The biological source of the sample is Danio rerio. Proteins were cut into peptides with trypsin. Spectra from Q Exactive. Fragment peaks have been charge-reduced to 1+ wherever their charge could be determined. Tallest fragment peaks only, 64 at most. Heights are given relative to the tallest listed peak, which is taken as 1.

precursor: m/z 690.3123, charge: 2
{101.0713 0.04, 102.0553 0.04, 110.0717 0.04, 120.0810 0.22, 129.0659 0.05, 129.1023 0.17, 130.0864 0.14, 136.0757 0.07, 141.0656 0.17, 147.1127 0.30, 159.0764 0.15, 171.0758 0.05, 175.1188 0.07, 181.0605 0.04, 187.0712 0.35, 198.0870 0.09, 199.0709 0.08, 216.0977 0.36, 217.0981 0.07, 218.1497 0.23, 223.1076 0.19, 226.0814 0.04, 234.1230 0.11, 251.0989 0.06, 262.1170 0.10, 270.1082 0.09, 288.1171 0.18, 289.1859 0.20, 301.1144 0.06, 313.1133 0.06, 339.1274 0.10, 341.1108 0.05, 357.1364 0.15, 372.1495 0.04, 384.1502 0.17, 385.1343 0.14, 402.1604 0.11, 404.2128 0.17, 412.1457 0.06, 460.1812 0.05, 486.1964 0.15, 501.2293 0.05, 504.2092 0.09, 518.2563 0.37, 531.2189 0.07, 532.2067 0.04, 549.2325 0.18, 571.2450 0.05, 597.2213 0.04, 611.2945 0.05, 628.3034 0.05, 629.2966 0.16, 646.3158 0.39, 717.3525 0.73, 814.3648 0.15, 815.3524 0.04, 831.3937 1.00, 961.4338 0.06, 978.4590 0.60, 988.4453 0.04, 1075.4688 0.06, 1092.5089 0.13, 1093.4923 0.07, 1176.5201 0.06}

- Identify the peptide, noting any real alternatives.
  ADTNFNAQNDAAK - 0.99

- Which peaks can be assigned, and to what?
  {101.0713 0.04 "imm(Q)", 102.0553 0.04 "unassigned", 110.0717 0.04 "unassigned", 120.0810 0.22 "imm(F)", 129.0659 0.05 "unassigned", 129.1023 0.17 "y1-H2O+", 130.0864 0.14 "y1-NH3+", 136.0757 0.07 "unassigned", 141.0656 0.17 "unassigned", 147.1127 0.30 "y1+", 159.0764 0.15 "a2+", 171.0758 0.05 "unassigned", 175.1188 0.07 "unassigned", 181.0605 0.04 "unassigned", 187.0712 0.35 "b2+", 198.0870 0.09 "internal-TN-H2O", 199.0709 0.08 "unassigned", 216.0977 0.36 "internal-TN", 217.0981 0.07 "unassigned", 218.1497 0.23 "y2+", 223.1076 0.19 "unassigned", 226.0814 0.04 "unassigned", 234.1230 0.11 "internal-NF-CO", 251.0989 0.06 "unassigned", 262.1170 0.10 "internal-NF", 270.1082 0.09 "b3-H2O+", 288.1171 0.18 "b3+", 289.1859 0.20 "y3+", 301.1144 0.06 "internal-NDA", 313.1133 0.06 "unassigned", 339.1274 0.10 "unassigned", 341.1108 0.05 "unassigned", 357.1364 0.15 "unassigned", 372.1495 0.04 "internal-NDAA", 384.1502 0.17 "b4-H2O+", 385.1343 0.14 "b4-NH3+", 402.1604 0.11 "b4+", 404.2128 0.17 "y4+", 412.1457 0.06 "unassigned", 460.1812 0.05 "unassigned", 486.1964 0.15 "unassigned", 501.2293 0.05 "y5-NH3+", 504.2092 0.09 "unassigned", 518.2563 0.37 "y5+", 531.2189 0.07 "b5-H2O+", 532.2067 0.04 "b5-NH3+", 549.2325 0.18 "b5+", 571.2450 0.05 "unassigned", 597.2213 0.04 "unassigned", 611.2945 0.05 "unassigned", 628.3034 0.05 "y6-H2O+", 629.2966 0.16 "unassigned", 646.3158 0.39 "y6+", 717.3525 0.73 "y7+", 814.3648 0.15 "y8-NH3+", 815.3524 0.04 "unassigned", 831.3937 1.00 "y8+", 961.4338 0.06 "y9-NH3+", 978.4590 0.60 "y9+", 988.4453 0.04 "unassigned", 1075.4688 0.06 "y10-NH3+", 1092.5089 0.13 "y10+", 1093.4923 0.07 "unassigned", 1176.5201 0.06 "y11-NH3+"}

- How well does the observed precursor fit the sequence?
  With a calculated m/z of 690.3129, the error comes to -0.9 ppm.